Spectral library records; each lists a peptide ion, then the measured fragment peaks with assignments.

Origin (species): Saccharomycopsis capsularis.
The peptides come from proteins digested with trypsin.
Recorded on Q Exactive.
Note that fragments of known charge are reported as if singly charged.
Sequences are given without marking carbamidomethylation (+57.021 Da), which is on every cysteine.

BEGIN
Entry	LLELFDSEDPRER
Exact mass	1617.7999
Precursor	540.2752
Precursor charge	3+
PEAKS
102.055 64 "immonium E", 103.054 20, 110.071 24, 111.766 14, 112.086 14 "immonium R-NH3", 115.086 13, 116.070 29, 120.065 67, 120.081 263 "immonium F", 126.054 14
128.107 12, 129.102 131, 130.086 46, 136.075 80, 143.117 25, 147.113 44, 157.096 15, 159.092 14, 165.047 30, 166.085 26
169.096 21, 173.128 90, 175.118 64 "y1", 183.112 18, 183.148 44, 186.124 32, 191.117 38, 195.113 17, 197.127 26, 199.180 361 "a2"
201.123 47, 211.143 82, 215.138 133 "internal LE-CO", 217.136 57, 219.057 26, 219.112 40, 226.118 98, 227.174 120 "b2", 229.154 38, 233.130 27
233.165 15, 243.133 85 "internal LE", 245.129 16, 270.649 23 "y4-NH3^2+", 275.652 47, 276.133 108, 296.084 40, 303.159 116, 308.196 47, 330.201 66
332.109 24 "internal DSE", 340.159 147, 347.207 79, 350.137 14, 356.218 48 "b3", 375.203 16, 383.202 40 "internal PRE", 401.211 35, 409.244 14, 425.247 68
427.254 428, 431.244 16, 453.242 125, 477.241 28, 502.221 38 "y8^2+", 505.228 19 "internal ELFD", 550.294 43, 557.313 1000 "y4", 572.957 16, 653.357 47
670.387 16, 687.822 41 "y11-H2O^2+", 688.313 18 "y11-NH3^2+", 750.408 26, 753.360 28 "y12^2+", 760.412 17, 888.412 160 "y7", 1150.503 99 "y9", 1263.586 100 "y10", 1392.622 183 "y11"
1557.821 16
END
ID confidence: confident

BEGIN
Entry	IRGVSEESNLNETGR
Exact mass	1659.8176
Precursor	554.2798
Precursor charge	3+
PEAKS
101.071 26, 102.055 301 "immonium E", 110.071 58, 112.087 45 "immonium R-NH3", 113.071 24, 115.086 46, 116.070 35, 120.081 37, 127.087 21 "b2-NH3^2+", 129.102 110
130.049 71, 130.086 33, 133.060 31, 136.075 25, 147.076 29, 147.112 43, 157.060 31, 158.091 111 "y1-NH3", 169.096 34, 171.076 34
172.107 29, 173.092 27, 173.128 43, 175.118 159 "y1", 183.112 41, 185.055 25, 189.086 25 "internal SE-CO", 199.071 88 "internal SE-H2O", 200.138 64 "internal NL-CO", 201.122 34
202.081 111 "internal SN", 211.107 26, 214.118 28, 215.113 59 "y2-NH3", 216.097 28 "internal NE-CO", 217.081 97 "internal SE", 226.081 29 "internal NE-H2O", 228.134 65 "internal NL", 232.139 161 "y2", 241.081 42
243.163 26, 244.092 71 "internal NE", 247.107 21, 253.165 100 "b2-NH3", 270.144 37, 270.191 72 "b2", 271.613 30, 307.683 33, 310.102 40, 312.674 31 "b6-H2O^2+"
316.161 48 "y3-NH3", 327.212 30 "b3", 328.111 28 "internal SEE-H2O", 333.186 444 "y3", 345.211 136, 346.124 27 "internal SEE", 384.147 21, 398.286 101 "a4", 420.711 28 "b8-H2O^2+", 426.280 237 "b4"
444.215 170 "y4-H2O", 462.228 446 "y4", 477.736 24 "b9-H2O^2+", 485.317 26 "a5", 495.300 78 "b5-H2O", 497.236 29, 513.312 213 "b5", 542.215 41, 558.259 40 "y5-H2O", 559.244 241 "y5-NH3"
576.270 1000 "y5", 587.232 67, 614.358 145 "a6", 624.341 38 "b6-H2O", 642.352 514 "b6", 672.324 63 "y6-NH3", 689.353 323 "y6", 699.335 51, 743.401 88 "a7", 771.394 374 "b7"
786.365 80 "y7-NH3", 803.393 125 "y7", 812.416 26, 830.422 70, 840.411 119 "b8-H2O", 856.371 48, 858.429 110 "b8", 859.412 37, 873.397 61 "y8-NH3", 875.438 27
890.426 74 "y8", 893.430 48, 937.419 22, 944.466 103, 954.444 50, 955.448 75 "b9-NH3", 956.431 32, 972.468 420 "b9", 974.459 20, 1085.550 110 "b10"
END
ID confidence: confident

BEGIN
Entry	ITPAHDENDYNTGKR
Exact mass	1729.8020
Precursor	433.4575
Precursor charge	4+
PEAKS
102.055 51 "immonium E", 110.071 520 "immonium H", 112.087 30 "immonium R-NH3", 115.087 46, 116.071 56, 119.049 59, 120.080 153, 125.107 39, 127.050 28, 127.086 26
129.102 292, 130.065 24, 130.087 74, 131.081 23 "internal TG-CO", 136.075 1000 "immonium Y", 138.066 28, 141.102 131 "internal PA-CO", 142.086 33, 142.122 313, 143.081 27
147.112 119, 152.106 72, 155.081 31, 156.076 28, 158.092 59 "y1-NH3", 159.076 34 "internal TG", 169.097 53 "internal PA", 169.133 37, 171.076 34, 173.054 29
173.092 32, 173.128 175, 175.118 370 "y1", 181.109 27 "internal AH-CO", 186.123 62 "internal GK", 187.107 196, 187.143 372 "a2", 189.087 55, 192.077 23, 195.087 25
199.108 30 "internal TP", 199.180 23, 201.123 40, 207.096 24, 207.113 29, 209.104 103 "internal AH", 215.139 156 "b2", 217.081 32 "internal DE-CO", 219.115 27, 223.155 33
226.154 25, 231.145 37 "y4^2+", 234.123 30, 240.115 24, 240.136 26, 241.117 32, 245.076 34 "internal DE", 251.102 38, 251.151 49, 253.093 101 "internal HD"
258.144 80, 260.139 40, 263.105 34, 279.652 40 "y5-NH3^2+", 286.140 52, 288.202 33, 306.155 43 "internal PAH", 318.652 32, 324.128 29 "internal AHD", 332.637 34
351.669 38, 360.234 165 "y3", 361.188 37 "y6-NH3^2+", 364.123 26, 369.698 64 "y6^2+", 391.269 94, 394.187 42, 411.706 76, 421.180 56 "internal PAHD", 424.719 35
425.215 42, 461.280 294 "y4", 506.224 23 "y13^3+", 521.232 45, 530.300 23, 538.297 28, 550.220 44 "internal PAHDE", 557.314 27 "y5-H2O", 558.296 175 "y5-NH3", 575.324 310 "y5"
586.289 30, 609.334 134, 611.199 96, 620.320 29, 738.382 58 "y6", 762.264 85, 779.291 324, 844.458 46, 880.329 31, 1348.580 191 "y11"
END
ID confidence: confident